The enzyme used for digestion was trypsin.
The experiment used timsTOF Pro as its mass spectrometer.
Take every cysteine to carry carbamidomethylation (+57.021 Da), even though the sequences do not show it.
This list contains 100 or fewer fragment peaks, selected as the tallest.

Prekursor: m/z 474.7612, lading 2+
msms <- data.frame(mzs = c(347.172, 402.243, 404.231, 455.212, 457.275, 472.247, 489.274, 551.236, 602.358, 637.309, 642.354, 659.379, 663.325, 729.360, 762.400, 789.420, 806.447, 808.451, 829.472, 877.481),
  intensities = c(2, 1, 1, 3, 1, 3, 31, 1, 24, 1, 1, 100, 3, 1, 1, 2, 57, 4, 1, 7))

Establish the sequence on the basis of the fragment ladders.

For precursor m/z 474.7612 and charge 2+: neutral mass 947.508 Da.

y ladder, starting at 19.018 for water plus a proton, read from the C-terminus:
y ion 402.243: +383.225 = a gap of unknown composition
y ion 489.274: +87.031 = S
y ion 602.358: +113.084 = L/I
y ion 659.379: +57.021 = G
y ion 806.447: +147.068 = F
y ion 877.481: +71.034 = A
Delta mass, final y ion to intact peptide (MH+): 71.03 = A

Combined: AAFGLS(383.225 Da). These steps give only the mass of each gap. I and L are not distinguished.

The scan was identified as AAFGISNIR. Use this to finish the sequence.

383.225 = NIR (calculated 383.228)
Whole peptide: calculated 947.519 Da, measured 947.508.

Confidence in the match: 99%
Assigned peaks:
* 347.172 = b4
* 402.243 = y3
* 472.247 = y4-NH3
* 489.274 = y4
* 602.358 = y5
* 642.354 = y6-NH3
* 659.379 = y6
* 789.420 = y7-NH3
* 806.447 = y7
* 877.481 = y8